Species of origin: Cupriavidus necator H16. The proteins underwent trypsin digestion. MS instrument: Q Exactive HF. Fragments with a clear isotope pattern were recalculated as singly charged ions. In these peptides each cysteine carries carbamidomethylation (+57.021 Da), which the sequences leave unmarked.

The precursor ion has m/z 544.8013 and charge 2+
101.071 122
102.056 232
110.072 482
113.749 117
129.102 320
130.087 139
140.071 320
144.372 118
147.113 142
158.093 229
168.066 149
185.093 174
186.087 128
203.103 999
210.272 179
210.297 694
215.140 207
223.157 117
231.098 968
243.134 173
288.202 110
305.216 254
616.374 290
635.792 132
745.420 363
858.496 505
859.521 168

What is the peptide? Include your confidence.
TELEAELRK (prob. 0.99)

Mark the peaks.
203.103 a2; 231.098 b2; 858.496 y7; 745.420 y6; 129.102 y1-H2O; 616.374 y5; 102.056 Imm-E; 215.140 int(EL-CO); 243.134 int(EL); 147.113 y1; 130.087 y1-NH3

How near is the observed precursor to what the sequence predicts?
The mass error is +0.7 ppm, as the calculated m/z is 544.8009.